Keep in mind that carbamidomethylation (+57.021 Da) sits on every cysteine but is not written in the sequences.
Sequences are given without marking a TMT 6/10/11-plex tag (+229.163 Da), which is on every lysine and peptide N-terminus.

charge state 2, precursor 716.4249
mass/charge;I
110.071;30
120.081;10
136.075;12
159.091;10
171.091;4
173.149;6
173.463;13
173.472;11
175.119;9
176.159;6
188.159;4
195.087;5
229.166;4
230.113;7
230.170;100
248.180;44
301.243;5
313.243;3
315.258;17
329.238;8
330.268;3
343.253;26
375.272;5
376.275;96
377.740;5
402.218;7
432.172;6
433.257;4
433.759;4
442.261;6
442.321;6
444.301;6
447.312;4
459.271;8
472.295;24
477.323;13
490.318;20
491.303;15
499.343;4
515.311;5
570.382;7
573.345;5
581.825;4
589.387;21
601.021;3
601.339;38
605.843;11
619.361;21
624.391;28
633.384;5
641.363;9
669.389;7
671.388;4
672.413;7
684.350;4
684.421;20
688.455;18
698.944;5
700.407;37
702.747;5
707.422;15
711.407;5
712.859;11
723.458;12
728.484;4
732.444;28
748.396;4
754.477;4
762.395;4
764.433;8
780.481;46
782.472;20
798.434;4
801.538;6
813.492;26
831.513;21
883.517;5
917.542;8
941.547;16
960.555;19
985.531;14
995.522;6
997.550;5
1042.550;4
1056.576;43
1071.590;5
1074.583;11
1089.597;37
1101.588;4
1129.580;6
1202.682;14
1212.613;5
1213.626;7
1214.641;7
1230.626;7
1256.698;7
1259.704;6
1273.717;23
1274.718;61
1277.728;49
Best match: IEEVLQDK (99%)
Mods: only the fixed ones | Chemical formula: C58[13C]8H112N12[15N]2O20 | Calculated mass: 1430.8386 Da | Species: Chaetomium thermophilum | Stretches of unproven order: none
Ions assigned: {"230.17": "intact tag", "315.26": "a1", "343.25": "b1", "376.28": "y1", "444.30": "a2", "472.30": "b2", "491.30": "y2", "573.35": "a3", "601.34": "b3", "619.36": "y3", "672.41": "a4", "700.41": "b4", "707.42": "p-H2O 2+", "732.44": "y4", "813.49": "b5", "831.51": "y5", "941.55": "b6", "960.56": "y6", "1056.58": "b7", "1071.59": "y7-H2O", "1089.60": "y7"}

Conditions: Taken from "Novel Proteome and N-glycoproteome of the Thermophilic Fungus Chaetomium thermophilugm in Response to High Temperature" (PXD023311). The sample was prepared from Thermochaetoides thermophila. The sample: strain: CGMCC 3.17990; material: mycelium; medium: CCM medium; time: 3 days growth; temperature: 30, 50 and 55 °C mixed in one TMT set; fraction: 10. Digestion protease: trypsin. Recorded with HCD fragmentation (instrument: Q Exactive Plus).